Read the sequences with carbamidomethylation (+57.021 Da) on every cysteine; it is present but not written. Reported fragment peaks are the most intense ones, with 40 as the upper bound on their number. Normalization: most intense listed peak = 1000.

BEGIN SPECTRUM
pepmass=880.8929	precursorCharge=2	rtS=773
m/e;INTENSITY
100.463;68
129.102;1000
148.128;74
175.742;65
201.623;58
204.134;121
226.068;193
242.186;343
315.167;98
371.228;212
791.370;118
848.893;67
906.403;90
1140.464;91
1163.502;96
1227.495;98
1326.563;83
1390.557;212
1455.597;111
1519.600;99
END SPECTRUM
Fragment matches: [(204.13, "y2 +GK"), (791.37, "y7"), (906.40, "y8 +D"), (1140.46, "y10 +SM[Oxidation]"), (1227.50, "y11 +S"), (1390.56, "y12 +Y"), (1519.60, "y13 +E"), (242.19, "b2 +LK"), (371.23, "b3 +E"), (129.10, "y1-H2O"), (315.17, "y3-H2O"), (1163.50, "y11-CH4SO"), (1326.56, "y12-CH4SO"), (1455.60, "y13-CH4SO"), (848.89, "prec-CH4SO^2")]
Proposed peptide: LKEYSSM[Oxidation]DGSWQEGK
How sure: 99%
Mods: oxidation on M7 | Elemental formula: C75H113N19O28S | Calculated mass: 1759.7723 Da | Precursor error: -0.6 ppm | Bond coverage: 7 of 14 | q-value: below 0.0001 | Taxon: Mus musculus | Precursor neutral mass: 1759.771 Da

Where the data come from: Taxonomy: Mus musculus. Recorded for this sample: strain: NIH3T3; material: cell lysate; extract: biotinylated 20(S)-hydroxycholesterol probe pulldown. Enzyme used for proteolysis: trypsin. Tandem mass spectra were obtained by HCD.